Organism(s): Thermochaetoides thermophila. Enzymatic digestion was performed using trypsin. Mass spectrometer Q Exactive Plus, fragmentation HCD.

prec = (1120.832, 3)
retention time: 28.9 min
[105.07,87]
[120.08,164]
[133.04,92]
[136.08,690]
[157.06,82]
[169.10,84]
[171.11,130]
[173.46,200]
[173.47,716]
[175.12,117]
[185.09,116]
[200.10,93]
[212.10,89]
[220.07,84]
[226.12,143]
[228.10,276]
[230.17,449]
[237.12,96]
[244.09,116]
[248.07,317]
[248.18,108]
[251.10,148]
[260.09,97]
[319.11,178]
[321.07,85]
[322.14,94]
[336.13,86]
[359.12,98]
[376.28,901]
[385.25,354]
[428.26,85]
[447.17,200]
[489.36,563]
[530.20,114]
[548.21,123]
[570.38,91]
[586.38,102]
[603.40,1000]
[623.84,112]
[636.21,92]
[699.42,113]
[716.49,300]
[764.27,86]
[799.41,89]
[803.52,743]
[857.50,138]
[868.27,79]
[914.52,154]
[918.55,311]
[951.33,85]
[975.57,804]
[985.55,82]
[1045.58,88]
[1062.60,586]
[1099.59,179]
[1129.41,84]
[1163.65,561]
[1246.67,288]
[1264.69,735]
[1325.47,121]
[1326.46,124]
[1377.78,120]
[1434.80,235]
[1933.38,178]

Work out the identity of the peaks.
376.28 y1 | 489.36 y2 | 603.40 y3 | 716.49 y4 | 803.52 y5 | 918.55 y6 | 975.57 y7 | 1062.60 y8 | 1163.65 y9 | 1264.69 y10 | 1377.78 y11 | 1434.80 y12 | 248.07 b2 | 319.11 b3 | 447.17 b4 | 548.21 b5 | 1325.47 b12 | 586.38 y3-NH3 | 1045.58 y8-NH3 | 530.20 b5-H2O | 220.07 a2 | 171.11 int. GI | 200.10 int. AQ | 244.09 int. DGA | 251.10 int. YS | 260.09 int. SGD | 321.07 int. C(+57.02)C(+57.02) | 322.14 int. TYG | 359.12 int. DGAD | 133.04 immonium C(cam) | 136.08 immonium Y | 230.17 tag ion | 1326.46 b12 isotope

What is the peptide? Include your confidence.
SC(+57.02)AQTC(+57.02)C(+57.02)VDGADYSSTYGITTSGDSLNLK(+229.16) (99%)

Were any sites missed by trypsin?
None were missed.